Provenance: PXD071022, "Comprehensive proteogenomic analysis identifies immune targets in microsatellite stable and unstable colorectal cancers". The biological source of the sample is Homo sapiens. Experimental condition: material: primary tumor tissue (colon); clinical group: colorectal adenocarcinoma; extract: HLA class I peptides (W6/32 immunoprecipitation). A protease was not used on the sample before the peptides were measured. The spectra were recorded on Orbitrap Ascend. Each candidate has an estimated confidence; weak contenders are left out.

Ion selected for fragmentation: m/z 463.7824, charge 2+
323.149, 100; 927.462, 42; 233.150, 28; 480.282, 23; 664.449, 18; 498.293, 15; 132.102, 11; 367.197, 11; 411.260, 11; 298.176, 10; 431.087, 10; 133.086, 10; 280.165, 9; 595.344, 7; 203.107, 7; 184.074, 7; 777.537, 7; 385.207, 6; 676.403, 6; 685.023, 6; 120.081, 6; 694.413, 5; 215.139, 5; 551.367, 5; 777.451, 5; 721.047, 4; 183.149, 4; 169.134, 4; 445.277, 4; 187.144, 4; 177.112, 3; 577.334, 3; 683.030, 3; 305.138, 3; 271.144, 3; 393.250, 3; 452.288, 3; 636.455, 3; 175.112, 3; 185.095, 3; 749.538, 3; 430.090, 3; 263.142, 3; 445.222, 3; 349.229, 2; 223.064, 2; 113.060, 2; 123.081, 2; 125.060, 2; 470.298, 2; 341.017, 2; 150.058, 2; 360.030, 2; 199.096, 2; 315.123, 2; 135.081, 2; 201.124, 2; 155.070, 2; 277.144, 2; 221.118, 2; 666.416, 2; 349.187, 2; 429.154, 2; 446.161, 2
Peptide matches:
1) SPLSLPVTL (prob. 0.99)
Modified residues: none | Mass error: +2.0 ppm | Share of listed intensity explained: 34% | Observed mass: 925.550 Da
Peaks accounted for:
y1	132.102
y2	233.150
b2	185.095
b3	298.176
b4	385.207
b5	498.293
b6	595.344
b7	694.413
y2-H2O	215.139
y4-H2O	411.260
b3-H2O	280.165
b4-H2O	367.197
b5-H2O	480.282
b6-H2O	577.334
b7-H2O	676.403
b8-H2O	777.451
a5	470.298
a7	666.416